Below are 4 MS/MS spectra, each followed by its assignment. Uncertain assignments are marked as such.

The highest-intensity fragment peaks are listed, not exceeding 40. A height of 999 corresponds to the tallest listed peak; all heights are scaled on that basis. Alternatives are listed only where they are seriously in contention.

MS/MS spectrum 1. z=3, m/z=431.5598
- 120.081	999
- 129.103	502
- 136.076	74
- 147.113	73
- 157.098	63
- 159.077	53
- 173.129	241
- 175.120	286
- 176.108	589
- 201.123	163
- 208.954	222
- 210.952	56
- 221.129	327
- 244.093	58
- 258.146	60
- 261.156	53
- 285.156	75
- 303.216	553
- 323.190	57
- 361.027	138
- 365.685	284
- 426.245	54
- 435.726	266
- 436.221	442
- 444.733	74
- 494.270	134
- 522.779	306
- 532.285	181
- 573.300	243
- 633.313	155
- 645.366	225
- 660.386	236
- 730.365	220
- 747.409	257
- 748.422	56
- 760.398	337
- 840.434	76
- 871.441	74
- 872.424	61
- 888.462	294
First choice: FTGVQDINDKR
Posterior probability: 0.99
Matched intensity: 65%
Protein: Tartrate-resistant acid phosphatase type 5 (ACP5, P13686)
Position in protein: 75-85
Ion assignments: 120.081 is imm(F); 303.216 is y2; 129.103 is internal GV-CO; 436.221 is y7-NH3²⁺; 760.398 is y6; 221.129 is a2; 522.779 is y9²⁺; 888.462 is y7; 175.120 is y1; 435.726 is y7-H2O²⁺; 573.300 is y10²⁺; 645.366 is y5; 532.285 is y4; 494.270 is y8²⁺; 285.156 is internal GVQ; 444.733 is y7²⁺; 871.441 is y7-NH3; 157.098 is internal GV; 258.146 is internal TGV; 244.093 is internal QD; 323.190 is y5²⁺; 159.077 is internal TG

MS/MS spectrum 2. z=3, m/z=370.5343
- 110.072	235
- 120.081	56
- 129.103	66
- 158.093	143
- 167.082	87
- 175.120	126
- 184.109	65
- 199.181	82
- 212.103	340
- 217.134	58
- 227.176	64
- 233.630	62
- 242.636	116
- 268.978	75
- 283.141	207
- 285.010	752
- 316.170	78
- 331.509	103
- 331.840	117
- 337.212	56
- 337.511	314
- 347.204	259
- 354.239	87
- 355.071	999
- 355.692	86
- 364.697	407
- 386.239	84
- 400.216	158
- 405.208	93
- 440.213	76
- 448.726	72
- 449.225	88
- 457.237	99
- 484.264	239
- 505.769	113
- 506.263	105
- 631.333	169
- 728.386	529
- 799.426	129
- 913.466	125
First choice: VPNAPFHTAR
Posterior probability: 0.99
Matched intensity: 58%
Protein: Tartrate-resistant acid phosphatase type 5 (ACP5, P13686)
Position in protein: 37-46
Ion assignments: 728.386 is y6; 364.697 is y6²⁺; 212.103 is internal PN; 337.511 is y9³⁺; 347.204 is y3; 484.264 is y4; 110.072 is imm(H); 283.141 is internal PNA; 631.333 is y5; 400.216 is y7²⁺; 158.093 is y1-NH3; 799.426 is y7; 175.120 is y1; 913.466 is y8; 242.636 is y4²⁺; 505.769 is y9²⁺; 457.237 is y8²⁺; 355.692 is y6-H2O²⁺; 316.170 is y5²⁺; 448.726 is y8-NH3²⁺; 184.109 is internal PN-CO; 233.630 is y4-H2O²⁺; 120.081 is imm(F)

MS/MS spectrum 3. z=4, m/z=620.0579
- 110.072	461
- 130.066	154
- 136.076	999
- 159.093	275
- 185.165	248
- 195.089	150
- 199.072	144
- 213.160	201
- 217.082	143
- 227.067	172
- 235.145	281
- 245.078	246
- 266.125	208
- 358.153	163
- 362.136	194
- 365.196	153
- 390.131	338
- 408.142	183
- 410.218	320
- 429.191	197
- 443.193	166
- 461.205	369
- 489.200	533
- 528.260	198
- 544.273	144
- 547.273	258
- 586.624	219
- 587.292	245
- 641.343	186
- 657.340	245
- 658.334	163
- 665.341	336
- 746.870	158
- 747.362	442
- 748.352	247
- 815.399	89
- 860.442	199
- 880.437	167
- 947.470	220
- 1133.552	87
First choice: EDYVLVAGHYPVWSIAEHGPTH
Posterior probability: 0.60
Close rivals: anything else - 0.40
Ion assignments: 136.076 is imm(Y); 489.200 is b4-H2O; 110.072 is imm(H); 747.362 is y13²⁺; 390.131 is b3-H2O; 159.093 is imm(W); 185.165 is internal VL-CO; 748.352 is y7; 245.078 is b2; 266.125 is internal AGH; 213.160 is internal VL; 429.191 is internal AGHY; 408.142 is b3; 227.067 is b2-H2O; 358.153 is internal GHY; 365.196 is internal VAGH; 195.089 is internal GH; 544.273 is y14³⁺; 217.082 is a2

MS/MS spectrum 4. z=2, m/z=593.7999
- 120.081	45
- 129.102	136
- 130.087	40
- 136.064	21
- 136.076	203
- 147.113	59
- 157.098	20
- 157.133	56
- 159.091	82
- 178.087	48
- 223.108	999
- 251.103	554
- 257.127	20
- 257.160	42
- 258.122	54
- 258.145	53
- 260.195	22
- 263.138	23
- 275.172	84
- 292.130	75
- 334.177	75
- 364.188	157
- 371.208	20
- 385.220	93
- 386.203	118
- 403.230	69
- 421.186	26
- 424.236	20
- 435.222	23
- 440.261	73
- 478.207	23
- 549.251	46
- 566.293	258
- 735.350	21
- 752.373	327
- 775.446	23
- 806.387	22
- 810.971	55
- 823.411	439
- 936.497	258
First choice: SYLAWYQQK
Posterior probability: 0.99
Matched intensity: 89%
Ion assignments: 223.108 is a2; 251.103 is b2; 823.411 is y6; 752.373 is y5; 566.293 is y4; 936.497 is y7; 136.076 is imm(Y); 364.188 is b3; 129.102 is y1-H2O; 386.203 is y3-NH3; 385.220 is y3-H2O; 275.172 is y2; 159.091 is imm(W); 292.130 is internal YQ; 403.230 is y3; 147.113 is y1; 258.122 is internal AW; 258.145 is y2-NH3; 257.160 is y2-H2O; 130.087 is y1-NH3; 421.186 is internal AWY; 478.207 is internal WYQ; 435.222 is b4; 806.387 is y6-NH3; 735.350 is y5-NH3; 257.127 is internal QQ; 371.208 is internal LAW

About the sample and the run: Origin (species): Homo sapiens. These are HCD spectra.